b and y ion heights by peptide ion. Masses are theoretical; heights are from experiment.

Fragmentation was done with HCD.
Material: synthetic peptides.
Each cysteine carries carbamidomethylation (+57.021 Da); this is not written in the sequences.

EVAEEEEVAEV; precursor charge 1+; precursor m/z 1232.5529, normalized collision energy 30
229.118 92 (b2)
300.155 55 (b3)
429.198 76 (b4)
558.241 69 (b5)
687.283 100 (b6)
816.326 53 (b7)
915.394 84 (b8)

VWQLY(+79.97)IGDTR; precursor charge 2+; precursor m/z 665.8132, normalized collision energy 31
175.119 18 (y1)
276.167 94 (y2)
286.155 60 (b2)
391.194 4 (y3)
414.214 27 (b3)
448.215 40 (y4)
561.299 32 (y5)
616.279 5 (y9++)
770.327 5 (b5)
804.329 67 (y6)
917.413 100 (y7)
1045.471 6 (y8)

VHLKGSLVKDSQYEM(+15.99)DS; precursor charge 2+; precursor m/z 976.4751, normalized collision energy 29
221.077 4 (y2)
237.135 100 (b2)
350.219 81 (b3)
368.112 22 (y3)
478.314 14 (b4)
497.155 10 (y4)
535.335 7 (b5)
582.840 1 (b11++)
622.367 7 (b6)
646.870 4 (b12++)
660.218 10 (y5)
728.401 10 (b13++)
735.451 15 (b7)
788.277 2 (y6)
792.923 28 (b14++)
801.869 3 (y14++)
834.520 27 (b8)
858.411 11 (y15++)
866.440 19 (b15++)
875.309 5 (y7)
923.954 42 (b16++)
926.941 21 (y16++)
962.615 10 (b9)
990.336 2 (y8)
1077.641 13 (b10)
1118.431 19 (y9)
1164.674 5 (b11)
1217.499 7 (y10)
1292.732 14 (b12)
1330.583 3 (y11)
1417.615 5 (y12)
1455.795 10 (b13)
1474.637 21 (y13)
1584.838 8 (b14)
1602.732 13 (y14)
1715.816 11 (y15)

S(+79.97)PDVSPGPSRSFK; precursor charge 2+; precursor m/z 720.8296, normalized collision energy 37
147.113 4 (y1)
265.058 12 (b2)
294.181 2 (y2)
361.203 2 (y6++)
380.085 11 (b3)
381.213 1 (y3)
389.714 2 (y7++)
438.240 19 (y8++)
479.154 4 (b4)
481.756 9 (y9++)
531.291 4 (y10++)
537.314 1 (y4)
637.330 5 (y12++)
721.399 11 (y6)
778.421 16 (y7)
875.473 100 (y8)
962.505 67 (y9)
1061.574 32 (y10)
1176.601 5 (y11)

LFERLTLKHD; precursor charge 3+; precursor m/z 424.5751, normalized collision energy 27
134.045 2 (y1)
261.160 3 (b2)
271.104 30 (y2)
399.199 3 (y3)
441.761 4 (y7++)
506.283 48 (y8++)
512.283 2 (y4)
546.303 1 (b4)
579.817 100 (y9++)
613.330 1 (y5)
760.435 2 (b6)

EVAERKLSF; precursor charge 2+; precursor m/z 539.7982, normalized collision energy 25
166.086 55 (y1)
229.118 24 (b2)
253.118 61 (y2)
413.743 33 (b7++)
425.743 55 (y7++)
457.259 33 (b8++)
475.277 24 (y8++)
650.398 18 (y5)
713.394 27 (b6)
779.441 15 (y6)
826.478 36 (b7)
850.478 100 (y7)

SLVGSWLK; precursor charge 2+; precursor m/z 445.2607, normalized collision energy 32
147.113 9 (y1)
201.123 62 (b2)
260.197 22 (y2)
345.203 2 (y6++)
357.213 2 (b4)
446.276 9 (y3)
533.308 10 (y4)
590.330 70 (y5)
689.398 100 (y6)
802.482 2 (y7)

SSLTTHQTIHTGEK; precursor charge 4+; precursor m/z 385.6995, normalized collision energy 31
147.113 41 (y1)
167.092 6 (y3++)
175.071 41 (b2)
276.155 7 (y2)
286.145 28 (y5++)
333.177 30 (y3)
342.687 3 (y6++)
350.849 16 (y9+++)
384.532 17 (y10+++)
418.214 31 (y11+++)
434.225 71 (y4)
455.909 14 (y12+++)
457.241 9 (y8++)
485.254 5 (b9++)
525.770 100 (y9++)
571.283 64 (y5)
576.294 37 (y10++)
626.818 67 (y11++)
627.310 41 (b6)
684.367 17 (y6)
785.415 35 (y7)
913.474 42 (y8)
1050.533 10 (y9)

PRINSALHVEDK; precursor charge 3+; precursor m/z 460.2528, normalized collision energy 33
147.113 49 (y1)
241.148 6 (b4++)
254.161 9 (b2)
262.140 37 (y2)
284.664 14 (b5++)
314.158 46 (y5++)
320.182 6 (b6++)
370.701 20 (y6++)
391.182 14 (y3)
445.254 100 (b8++)
481.288 11 (b4)
490.251 43 (y4)
494.788 17 (b9++)
559.309 17 (b10++)
568.320 29 (b5)
616.823 23 (b11++)
627.310 34 (y5)
639.357 63 (b6)
740.394 83 (y6)
752.441 80 (b7)
889.500 3 (b8)

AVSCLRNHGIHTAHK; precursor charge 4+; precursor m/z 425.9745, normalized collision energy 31
147.113 36 (y1)
171.113 35 (b2)
284.172 24 (y2)
297.161 17 (y5++)
355.209 11 (y3)
382.214 13 (y7++)
401.205 3 (b7++)
428.574 1 (y11+++)
450.744 5 (y8++)
456.257 28 (y4)
469.735 12 (b8++)
473.242 2 (b13+++)
481.918 5 (y12+++)
498.246 4 (b9++)
507.765 1 (y9++)
510.928 100 (y13+++)
543.951 13 (y14+++)
585.816 2 (y10++)
593.315 39 (y5)
642.358 14 (y11++)
673.841 4 (b12++)
706.399 8 (y6)
722.373 8 (y12++)
763.421 14 (y7)
765.889 12 (y13++)
938.463 34 (b8)

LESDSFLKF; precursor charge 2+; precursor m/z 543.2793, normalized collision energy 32
166.086 16 (y1)
243.134 63 (b2)
294.181 52 (y2)
330.166 3 (b3)
407.265 13 (y3)
445.193 3 (b4)
554.334 7 (y4)
641.366 17 (y5)
679.293 8 (b6)
756.393 8 (y6)
843.425 100 (y7)
972.467 46 (y8)

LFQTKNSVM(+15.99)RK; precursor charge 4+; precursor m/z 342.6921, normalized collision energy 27
147.113 4 (y1)
225.628 2 (y3++)
261.160 2 (b2)
275.163 2 (y4++)
303.214 5 (y2)
318.679 6 (y5++)
327.183 1 (y8+++)
369.869 3 (y9+++)
375.700 10 (y6++)
389.218 7 (b3)
418.892 58 (y10+++)
439.747 14 (y7++)
450.249 33 (y3)
490.266 100 (b4)
549.318 9 (y4)
554.301 35 (y9++)
636.350 14 (y5)
750.393 28 (y6)
878.488 3 (y7)

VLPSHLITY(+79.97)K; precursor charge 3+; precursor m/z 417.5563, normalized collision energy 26
147.113 4 (y1)
213.160 13 (b2)
390.142 5 (y2)
427.712 34 (y6++)
471.228 17 (y7++)
491.190 14 (y3)
519.755 100 (y8++)
534.303 2 (b5)
576.297 8 (y9++)
604.274 20 (y4)
717.358 18 (y5)
854.417 7 (y6)
941.449 6 (y7)